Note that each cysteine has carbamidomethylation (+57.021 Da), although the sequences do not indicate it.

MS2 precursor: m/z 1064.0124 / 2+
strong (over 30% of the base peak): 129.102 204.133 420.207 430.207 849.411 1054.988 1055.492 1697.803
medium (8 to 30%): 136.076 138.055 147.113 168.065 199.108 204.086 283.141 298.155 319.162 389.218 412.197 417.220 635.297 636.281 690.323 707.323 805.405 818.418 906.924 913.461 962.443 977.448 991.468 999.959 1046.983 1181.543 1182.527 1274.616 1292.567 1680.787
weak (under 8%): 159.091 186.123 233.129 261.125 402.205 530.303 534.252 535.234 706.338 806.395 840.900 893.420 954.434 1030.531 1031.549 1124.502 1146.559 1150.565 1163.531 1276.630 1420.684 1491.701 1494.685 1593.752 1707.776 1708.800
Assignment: KWDPYKQGFGN(deam)VATNTDGK 55%; KWDPYKQGFGNVATN(deam)TDGK 45%
Protein match: Fibrinogen beta chain (FGB, P02675)
Organism: Homo sapiens
Fragment assignments for the leading candidate:
147.113 y1
204.133 y2
319.162 y3
420.207 y4
534.252 y5
635.297 y6
706.338 y7
805.405 y8
977.448 y10
1124.502 y11
1181.543 y12
1697.803 y16
849.411 y16++
906.924 y17++
999.959 y18++
430.207 b3
690.323 b5
818.418 b6
1150.565 b9
1593.752 b14
962.443 b17++
129.102 y1-H2O
186.123 y2-H2O
1163.531 y12-H2O
1292.567 y13-NH3
1420.684 y14-NH3
1680.787 y16-NH3
840.900 y16-NH3++
298.155 b2-NH3
412.197 b3-H2O
1054.988 precursor-H2O++
1055.492 precursor-NH3++
233.129 internal PY-CO
261.125 internal PY
389.218 internal PYK
136.076 Imm-Y
159.091 Imm-W

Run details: The sample material stems from Homo sapiens. Sample conditions: material: ejaculated spermatozoa. The protein sample was treated with trypsin for digestion. Fragmentation method: HCD.